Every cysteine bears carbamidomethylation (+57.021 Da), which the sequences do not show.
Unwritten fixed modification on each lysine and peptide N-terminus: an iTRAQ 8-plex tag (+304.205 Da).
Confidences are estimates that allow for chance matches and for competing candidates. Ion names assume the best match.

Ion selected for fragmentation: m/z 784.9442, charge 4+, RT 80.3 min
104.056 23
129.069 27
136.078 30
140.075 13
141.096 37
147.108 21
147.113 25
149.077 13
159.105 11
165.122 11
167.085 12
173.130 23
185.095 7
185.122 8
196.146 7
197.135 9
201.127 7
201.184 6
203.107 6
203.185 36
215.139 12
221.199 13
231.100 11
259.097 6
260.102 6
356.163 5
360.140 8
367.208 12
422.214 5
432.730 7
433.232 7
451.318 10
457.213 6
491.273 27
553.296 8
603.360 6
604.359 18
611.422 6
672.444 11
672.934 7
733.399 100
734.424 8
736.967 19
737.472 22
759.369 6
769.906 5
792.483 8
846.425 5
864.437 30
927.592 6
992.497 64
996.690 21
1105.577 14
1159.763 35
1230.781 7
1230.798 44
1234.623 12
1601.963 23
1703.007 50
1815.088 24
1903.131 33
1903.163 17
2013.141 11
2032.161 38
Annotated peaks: 451.318 y1 +K | 996.690 y3 +LK | 1159.763 y4 +Y | 1230.798 y5 +A | 672.444 y6(2+) +L | 736.967 y7(2+) +E | 1601.963 y8 +E | 1703.007 y9 +T | 1903.131 y11 +SL | 2032.161 y12 +E | 491.273 b2 +AD | 604.359 b3 +L | 733.399 b4 +E | 864.437 b5 +M | 992.497 b6 +Q | 1105.577 b7 +I | 1234.623 b8 +E | 792.483 y8-18(2+) | 846.425 b5-18 | 215.139 int(LT) | 360.140 int(TEE) | 136.078 Imm-Y | 737.472 y7(2+)+i
Putative peptide: ADLEMQIESLTEELAYLKK 99%
Modifications: only the fixed ones
Chemical formula: C119[13C]21H234N31[15N]3O43S
Precursor error: -0.9 ppm
Matched intensity: 56%
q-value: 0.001
From protein: Keratin, type I cytoskeletal 10 (KRT10, P13645)
Protein positions: 267-285
Protein's organism: Homo sapiens
Stretches of unproven order: A1-D2, S9-L10, L17-K18

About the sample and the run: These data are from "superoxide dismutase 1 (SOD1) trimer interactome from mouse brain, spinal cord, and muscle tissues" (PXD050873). The sample was sourced from Mus musculus. Sample conditions: genotype: wild type; material: skeletal muscle; extract: bead-bound proteins from SOD1 pull-down. Proteins were subjected to digestion with trypsin. MS used: 5800 TOF/TOF.